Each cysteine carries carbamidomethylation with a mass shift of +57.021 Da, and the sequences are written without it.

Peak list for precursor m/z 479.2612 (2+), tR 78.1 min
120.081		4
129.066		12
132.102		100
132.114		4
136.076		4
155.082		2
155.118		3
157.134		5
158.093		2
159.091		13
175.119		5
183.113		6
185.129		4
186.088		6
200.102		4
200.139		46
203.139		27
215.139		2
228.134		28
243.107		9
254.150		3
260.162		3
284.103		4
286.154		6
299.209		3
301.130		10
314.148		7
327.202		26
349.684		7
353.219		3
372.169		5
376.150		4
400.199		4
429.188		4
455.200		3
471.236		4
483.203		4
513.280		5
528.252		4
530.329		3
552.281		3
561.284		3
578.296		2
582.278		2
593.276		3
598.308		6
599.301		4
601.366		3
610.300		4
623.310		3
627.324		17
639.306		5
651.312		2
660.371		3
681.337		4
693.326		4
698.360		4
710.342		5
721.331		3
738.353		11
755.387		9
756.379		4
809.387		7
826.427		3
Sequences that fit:
1. NLVWNAGAL	firm
Elemental formula: C44H68N12O12
Backbone bonds with an ion: 7 of 8
Observed mass: 956.508 Da
Residues whose order the peaks leave open: N1-L2
Fragment ions:
132.102  y1 +L
203.139  y2 +A
260.162  y3 +G
228.134  b2 +NL
327.202  b3 +V
513.280  b4 +W
627.324  b5 +N
698.360  b6 +A
755.387  b7 +G
826.427  b8 +A
185.129  y2-18
610.300  b5-17
681.337  b6-17
738.353  b7-17
809.387  b8-17
200.139  a2
299.209  a3
129.066  int(AG)
158.093  int(NA-28)
186.088  int(NA)
200.102  int(AGA)
243.107  int(NAG)
286.154  int(VW)
301.130  int(WN)
372.169  int(WNA)
400.199  int(VWN)
429.188  int(WNAG)
471.236  int(VWNA)
159.091  immonium W

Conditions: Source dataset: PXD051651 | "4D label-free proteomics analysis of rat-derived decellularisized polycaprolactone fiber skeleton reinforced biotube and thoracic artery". organism=Rattus norvegicus. Decellularized scaffolds trypsin-digested; peptides separated on EASY-nLC 1000 nano-UHPLC, NSI ionization, analysed label-free (4D) on Orbitrap Exploris 480. Experimental condition: material: decellularized polycaprolactone fiber reinforced biotube. Enzyme used for proteolysis: trypsin. How were the ions fragmented? By HCD.